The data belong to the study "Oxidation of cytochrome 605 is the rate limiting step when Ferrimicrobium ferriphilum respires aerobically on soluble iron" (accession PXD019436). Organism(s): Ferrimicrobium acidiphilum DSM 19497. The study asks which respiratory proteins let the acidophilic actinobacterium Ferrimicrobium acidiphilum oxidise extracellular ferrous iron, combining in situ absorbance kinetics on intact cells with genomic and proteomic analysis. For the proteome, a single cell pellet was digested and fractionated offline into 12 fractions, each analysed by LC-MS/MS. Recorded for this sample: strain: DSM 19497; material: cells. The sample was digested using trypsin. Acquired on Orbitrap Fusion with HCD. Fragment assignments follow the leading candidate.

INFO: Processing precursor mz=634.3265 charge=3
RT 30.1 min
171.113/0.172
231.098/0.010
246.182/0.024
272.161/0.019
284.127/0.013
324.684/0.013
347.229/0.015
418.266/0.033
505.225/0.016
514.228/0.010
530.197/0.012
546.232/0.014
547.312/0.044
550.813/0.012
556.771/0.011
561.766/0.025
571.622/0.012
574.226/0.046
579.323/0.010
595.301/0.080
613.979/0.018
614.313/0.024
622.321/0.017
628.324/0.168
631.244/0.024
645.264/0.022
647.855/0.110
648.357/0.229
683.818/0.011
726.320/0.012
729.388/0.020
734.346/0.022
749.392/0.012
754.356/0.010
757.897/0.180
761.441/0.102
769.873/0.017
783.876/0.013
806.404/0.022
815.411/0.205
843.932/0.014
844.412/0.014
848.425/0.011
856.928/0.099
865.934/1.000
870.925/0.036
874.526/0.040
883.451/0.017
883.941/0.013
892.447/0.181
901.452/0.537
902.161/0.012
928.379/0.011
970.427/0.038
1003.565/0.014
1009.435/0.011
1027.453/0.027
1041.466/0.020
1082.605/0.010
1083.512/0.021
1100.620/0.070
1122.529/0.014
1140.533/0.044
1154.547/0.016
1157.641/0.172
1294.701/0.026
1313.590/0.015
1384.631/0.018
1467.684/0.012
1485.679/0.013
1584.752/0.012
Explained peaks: 246.182 [y2], 347.229 [y3], 418.266 [y4], 547.312 [y5], 648.357 [y6], 324.684 [y6(2+)], 761.441 [y7], 874.526 [y8], 1003.565 [y9], 1100.620 [y10], 550.813 [y10(2+)], 1157.641 [y11], 579.323 [y11(2+)], 1294.701 [y12], 647.855 [y12(2+)], 729.388 [y13(2+)], 757.897 [y14(2+)], 815.411 [y15(2+)], 865.934 [y16(2+)], 901.452 [y17(2+)], 171.113 [b2], 272.161 [b3], 1027.453 [b10], 514.228 [b10(2+)], 1140.533 [b11], 1082.605 [y10-H2O], 806.404 [y15-H2O(2+)], 856.928 [y16-H2O(2+)], 892.447 [y17-H2O(2+)], 726.320 [b7-H2O], 1009.435 [b10-H2O], 505.225 [b10-H2O(2+)], 1122.529 [b11-H2O], 561.766 [b11-H2O(2+)], 628.324 [p-H2O(3+)], 231.098 [internal-TE], 284.127 [internal-GPE]
Call: VATDGYHGPELLTEATVK
Probability correct: 99%
Mods: none
Error: -0.1 ppm
Share of listed intensity explained: 85%
Cleavages seen: 16 of 17
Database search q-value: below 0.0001
Protein match: Citramalate synthase (leuA2, A0A0D8FW24)
Taxon: Ferrimicrobium acidiphilum
Residues the ladder does not order: V17-K18